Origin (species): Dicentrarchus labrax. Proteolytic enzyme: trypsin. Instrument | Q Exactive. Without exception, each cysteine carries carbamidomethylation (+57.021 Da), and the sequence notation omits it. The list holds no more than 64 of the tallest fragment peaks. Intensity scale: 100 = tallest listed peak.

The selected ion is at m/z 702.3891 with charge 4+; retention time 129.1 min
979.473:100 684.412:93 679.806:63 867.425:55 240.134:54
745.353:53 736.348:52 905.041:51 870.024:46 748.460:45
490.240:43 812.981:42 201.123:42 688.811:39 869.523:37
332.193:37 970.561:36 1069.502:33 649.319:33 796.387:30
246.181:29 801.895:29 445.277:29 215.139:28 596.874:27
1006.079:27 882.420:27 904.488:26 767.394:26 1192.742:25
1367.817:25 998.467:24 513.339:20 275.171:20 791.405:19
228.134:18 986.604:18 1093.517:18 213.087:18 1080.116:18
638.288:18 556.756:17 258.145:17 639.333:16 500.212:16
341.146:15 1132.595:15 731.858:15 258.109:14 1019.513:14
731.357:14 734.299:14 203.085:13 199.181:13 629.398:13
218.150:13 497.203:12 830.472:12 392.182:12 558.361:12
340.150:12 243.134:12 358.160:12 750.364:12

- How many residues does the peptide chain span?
  Residue count: 25.

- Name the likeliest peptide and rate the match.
  1) KELDYFAMALEKPQRPFLAILGGAK [99%]

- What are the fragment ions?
  m/z 201.123: y2-NH3
m/z 203.085: AM internal
m/z 215.139: EL-CO internal
m/z 218.150: y2
m/z 228.134: LGG internal
m/z 240.134: b2-H2O
m/z 243.134: EL internal
m/z 258.145: b2
m/z 275.171: y3
m/z 332.193: y4
m/z 340.150: ELD-H2O internal
m/z 358.160: ELD internal
m/z 392.182: LDY internal
m/z 445.277: y5
m/z 497.203: DYFA internal
m/z 558.361: y6
m/z 629.398: y7
m/z 649.319: b5
m/z 684.412: y13 2+
m/z 748.460: y14 2+
m/z 796.387: b6
m/z 812.981: y15 2+
m/z 867.425: b7
m/z 869.523: y16 2+
m/z 870.024: y16 2+ iso1
m/z 905.041: y17 2+
m/z 970.561: y18 2+
m/z 986.604: y10
m/z 998.467: b8
m/z 1006.079: y19 2+
m/z 1069.502: b9
m/z 1367.817: y13
Another precursor seems to contribute: DIPINHSLELIQELPVQNLKPAVVK, 4+, precursor 702.66. Ions: y2 246.181, y5 513.339, b9 1019.513, b10 1132.595, y11 1192.742